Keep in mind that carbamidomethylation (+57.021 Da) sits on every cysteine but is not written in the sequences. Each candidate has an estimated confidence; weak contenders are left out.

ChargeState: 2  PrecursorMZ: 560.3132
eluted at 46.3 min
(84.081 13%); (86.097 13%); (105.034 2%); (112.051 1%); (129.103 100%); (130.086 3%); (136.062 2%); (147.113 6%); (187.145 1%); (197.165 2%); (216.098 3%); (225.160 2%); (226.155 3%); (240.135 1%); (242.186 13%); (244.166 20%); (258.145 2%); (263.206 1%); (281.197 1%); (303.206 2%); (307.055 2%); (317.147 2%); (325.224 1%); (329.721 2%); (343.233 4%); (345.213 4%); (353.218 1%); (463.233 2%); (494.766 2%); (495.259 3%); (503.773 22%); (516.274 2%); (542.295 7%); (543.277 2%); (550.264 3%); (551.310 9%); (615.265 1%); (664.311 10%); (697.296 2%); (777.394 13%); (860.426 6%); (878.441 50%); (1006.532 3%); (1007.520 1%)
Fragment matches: {"84.081": "imm. K-NH3", "86.097": "imm. L/I", "129.103": "y1-H2O", "130.086": "y1-NH3", "147.113": "y1", "225.160": "b2-NH3", "242.186": "b2", "303.206": "y3", "325.224": "b3-H2O", "343.233": "b3", "463.233": "y4", "494.766": "y9-H2O^2", "495.259": "y9-NH3^2", "503.773": "y9^2", "550.264": "y5", "551.310": "precursor-H2O^2", "664.311": "y6", "777.394": "y7", "860.426": "y8-H2O", "878.441": "y8", "1006.532": "y9"}
Proposed sequence: IKTLNSCGVK (very strong, 99%)
PTMs: only the fixed ones | Theoretical neutral mass: 1118.6118 Da | Mass error: +0.1 ppm | Cleavages seen: 8 of 9 | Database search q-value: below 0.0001 | Protein's organism: Staphylococcus aureus | Order not fixed by the main ion series: G8-V9

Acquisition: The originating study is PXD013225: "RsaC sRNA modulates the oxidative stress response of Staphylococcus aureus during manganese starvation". The sample analysed here came from Staphylococcus aureus. Sample conditions: material: cytoplasmic proteins; method: label-free nanoLC-MS/MS. Peptides were generated by digestion with trypsin.